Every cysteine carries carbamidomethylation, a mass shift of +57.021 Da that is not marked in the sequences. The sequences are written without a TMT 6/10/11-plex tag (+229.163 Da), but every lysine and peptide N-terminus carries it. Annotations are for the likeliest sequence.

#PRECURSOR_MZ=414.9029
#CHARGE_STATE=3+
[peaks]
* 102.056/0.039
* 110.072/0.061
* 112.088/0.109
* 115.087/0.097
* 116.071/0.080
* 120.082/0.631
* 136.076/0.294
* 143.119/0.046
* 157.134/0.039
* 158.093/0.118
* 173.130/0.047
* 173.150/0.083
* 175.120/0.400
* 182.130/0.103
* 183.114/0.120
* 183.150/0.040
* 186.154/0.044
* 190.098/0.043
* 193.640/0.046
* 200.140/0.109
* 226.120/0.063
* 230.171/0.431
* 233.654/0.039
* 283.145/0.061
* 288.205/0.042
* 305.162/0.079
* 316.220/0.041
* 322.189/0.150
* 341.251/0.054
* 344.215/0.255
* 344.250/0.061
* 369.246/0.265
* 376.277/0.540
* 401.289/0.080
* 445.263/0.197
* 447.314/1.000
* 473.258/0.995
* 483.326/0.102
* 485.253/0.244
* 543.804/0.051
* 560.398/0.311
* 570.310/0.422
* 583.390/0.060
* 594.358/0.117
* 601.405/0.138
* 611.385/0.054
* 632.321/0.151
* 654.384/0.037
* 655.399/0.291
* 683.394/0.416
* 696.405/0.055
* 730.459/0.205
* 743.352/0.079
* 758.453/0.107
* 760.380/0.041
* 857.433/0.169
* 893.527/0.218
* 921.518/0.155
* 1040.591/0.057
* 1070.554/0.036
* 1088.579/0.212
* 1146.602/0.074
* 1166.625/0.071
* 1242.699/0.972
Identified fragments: 1242.70 [parent], 120.08 [imm(F)], 230.17 [intact tag], 175.12 [y1], 136.08 [imm(Y)], 485.25 [y3], 893.53 [a5], 730.46 [a4], 857.43 [y6], 921.52 [b5], 632.32 [y4], 322.19 [y2], 158.09 [y1-17], 594.36 [b3-17], 112.09 [imm(R-17)], 758.45 [b4], 483.33 [b2], 743.35 [y5-17], 305.16 [y2-17], 583.39 [a3], 611.39 [b3], 193.64 [b1^2], 760.38 [y5], 233.65 [b2-17^2]
Possible identities:
1. RPQFYFR | 0.99
PTMs: only the fixed ones
Chemical formula: C57[13C]4H88N15[15N]O12
Mass error: -0.3 ppm
Explained intensity: 42%
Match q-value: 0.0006
From protein: Elongation factor Tu (tuf1, Q0K5Z9)
Position in protein: 330-336
Organism: Cupriavidus necator
Order not shown by the fragments: none

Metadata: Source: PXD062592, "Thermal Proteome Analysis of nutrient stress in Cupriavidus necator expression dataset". The sample originates from Cupriavidus necator H16. Proteins were digested with trypsin. The measurements were made on Q Exactive. Processing: isotope clusters collapsed and converted to charge 1; other peaks left as measured.